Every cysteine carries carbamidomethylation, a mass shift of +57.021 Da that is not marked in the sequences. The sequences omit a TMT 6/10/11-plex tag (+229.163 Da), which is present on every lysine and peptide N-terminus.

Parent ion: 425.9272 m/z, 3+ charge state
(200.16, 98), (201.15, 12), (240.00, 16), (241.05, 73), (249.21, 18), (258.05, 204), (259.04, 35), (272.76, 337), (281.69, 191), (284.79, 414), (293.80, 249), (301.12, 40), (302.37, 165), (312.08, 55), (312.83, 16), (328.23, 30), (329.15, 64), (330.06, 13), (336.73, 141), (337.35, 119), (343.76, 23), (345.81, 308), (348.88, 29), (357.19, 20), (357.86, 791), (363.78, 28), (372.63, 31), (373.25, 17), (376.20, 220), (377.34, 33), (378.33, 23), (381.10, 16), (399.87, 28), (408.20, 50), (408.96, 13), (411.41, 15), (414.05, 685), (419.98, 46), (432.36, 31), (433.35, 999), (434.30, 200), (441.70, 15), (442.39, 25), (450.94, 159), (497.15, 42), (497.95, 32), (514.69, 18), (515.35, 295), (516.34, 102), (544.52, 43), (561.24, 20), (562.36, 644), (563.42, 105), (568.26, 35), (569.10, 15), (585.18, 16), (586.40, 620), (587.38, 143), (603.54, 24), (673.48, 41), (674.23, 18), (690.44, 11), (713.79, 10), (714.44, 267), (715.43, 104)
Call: AITAQEGK
Probability: 99%
Alternatives: none in contention
Modifications: only the fixed ones
Chemical formula: C50[13C]8H100N12[15N]2O17
Precursor mass error: -0.2 ppm
Cleavages seen: 6 of 7
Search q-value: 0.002
Order taken from the database: I2-T3
Ion assignments: 281.69 [y(3) 2+], 284.79 [b(4)-H2O 2+], 293.80 [b(4) 2+], 301.12 [b(1)], 336.73 [y(4)-H2O 2+], 345.81 [y(4) 2+], 357.86 [b(5) 2+], 376.20 [y(1)], 377.34 [y(1) isotope], 433.35 [y(2)], 434.30 [y(2) isotope], 450.94 [b(7) 2+], 515.35 [b(3)], 516.34 [b(3) isotope], 562.36 [y(3)], 563.42 [y(3) isotope], 586.40 [b(4)], 587.38 [b(4) isotope], 690.44 [y(4)], 714.44 [b(5)], 715.43 [b(5) isotope]

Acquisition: Organisms in this study: Homo sapiens and Mus musculus. Sorted reticulocytes lysed in urea, reduced/alkylated, chloroform-methanol precipitated, Trypsin/LysC digested, TMT labeled, pooled, basic pH reversed-phase fractionated (12 fractions), nanoLC on Accucore C18, Orbitrap Lumos/Ascend with FAIMS in SPS-MS3 mode. Recorded for this sample: material: sorted blood reticulocytes; method: TMT multiplexed, SPS-MS3 with FAIMS; fraction: BPRP fraction 04. Proteolysis was carried out with trypsin. The technique used to fragment the peptides was CID. The fragment scans are low resolution (about ±0.5 m/z).